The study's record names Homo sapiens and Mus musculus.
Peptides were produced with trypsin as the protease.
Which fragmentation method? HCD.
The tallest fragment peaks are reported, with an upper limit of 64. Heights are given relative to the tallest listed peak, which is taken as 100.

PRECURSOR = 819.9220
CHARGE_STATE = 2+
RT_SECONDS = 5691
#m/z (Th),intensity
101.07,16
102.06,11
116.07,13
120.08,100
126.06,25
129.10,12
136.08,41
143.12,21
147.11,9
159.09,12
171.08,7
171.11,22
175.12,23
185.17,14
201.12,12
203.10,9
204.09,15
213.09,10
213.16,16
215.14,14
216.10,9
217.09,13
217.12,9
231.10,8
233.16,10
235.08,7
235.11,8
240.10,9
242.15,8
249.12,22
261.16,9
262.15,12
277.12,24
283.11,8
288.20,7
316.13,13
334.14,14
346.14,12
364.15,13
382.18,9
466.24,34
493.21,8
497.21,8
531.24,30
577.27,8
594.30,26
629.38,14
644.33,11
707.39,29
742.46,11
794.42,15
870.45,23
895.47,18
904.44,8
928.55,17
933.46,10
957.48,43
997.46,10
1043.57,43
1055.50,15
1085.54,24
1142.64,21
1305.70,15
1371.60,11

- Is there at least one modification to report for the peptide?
  Yes, it is modified: oxidation on M3.

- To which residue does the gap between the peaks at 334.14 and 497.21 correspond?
  Subtraction gives 163.07, which matches the residue mass of tyrosine (Y) (163.06).

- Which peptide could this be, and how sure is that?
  {"VSM(+15.99)YVDWIQNVLR": 0.99}

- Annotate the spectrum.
  y1 +R 175.12, y2 +L 288.20, y5 +QNV 629.38, y6 +I 742.46, y7 +W 928.55, y8 +D 1043.57, y9 +V 1142.64, y10 +Y 1305.70, b3 +VSM(+15.99) 334.14, b4 +Y 497.21, b3-H2O 316.13, immonium Q 101.07, immonium Y 136.08, immonium W 159.09
Another precursor seems to contribute: FESFFLSSTEAQQSYLQGFSR/3 at m/z 820.39, with y2 262.15, b2 277.12, b3 364.15, y4 466.24, y5 594.30, y6 707.39, y7 870.45, y8 957.48, y9 1085.54